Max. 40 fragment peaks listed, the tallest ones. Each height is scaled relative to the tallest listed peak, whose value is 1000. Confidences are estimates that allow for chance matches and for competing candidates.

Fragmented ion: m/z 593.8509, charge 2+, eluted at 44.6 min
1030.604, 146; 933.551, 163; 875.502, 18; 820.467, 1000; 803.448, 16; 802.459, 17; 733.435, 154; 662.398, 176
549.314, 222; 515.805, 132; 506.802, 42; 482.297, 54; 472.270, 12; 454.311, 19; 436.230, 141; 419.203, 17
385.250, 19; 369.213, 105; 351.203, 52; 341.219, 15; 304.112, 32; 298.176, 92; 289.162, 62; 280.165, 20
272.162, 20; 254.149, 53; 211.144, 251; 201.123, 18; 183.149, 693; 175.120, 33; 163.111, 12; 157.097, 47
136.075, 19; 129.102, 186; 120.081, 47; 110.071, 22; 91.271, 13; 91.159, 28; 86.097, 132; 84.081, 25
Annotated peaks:
  86.097 L/I immonium
  120.081 F immonium
  129.102 a2
  157.097 b2
  175.120 y1
  183.149 internal-PI-CO
  201.123 internal-IS
  211.144 internal-PI
  254.149 b3
  272.162 internal-ISA
  280.165 internal-PIS-H2O
  289.162 y3
  298.176 internal-PIS
  369.213 internal-PISA
  419.203 y4-NH3
  436.230 y4
  482.297 internal-PISAI
  506.802 y10-H2O 2+
  515.805 y10 2+
  549.314 y5
  662.398 y6
  733.435 y7
  802.459 y8-H2O
  803.448 y8-NH3
  820.467 y8
  933.551 y9
  1030.604 y10
Candidate sequences:
1. GVPISAILFGGR (confidence 99%)
Modified residues: none; Elemental formula: C55H91N15O14; Monoisotopic mass: 1185.6870 Da; Precursor mass error: +0.2 ppm; Share of listed intensity explained: 93%; Bond coverage: 9 of 11; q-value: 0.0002

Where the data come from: Taxonomy: Pocillopora acuta. Conditions of this sample: material: whole larvae (pool of 10); time: stage 4 settler. Digestion: trypsin. The measurements used Q Exactive HF as the mass spectrometer and HCD for fragmentation.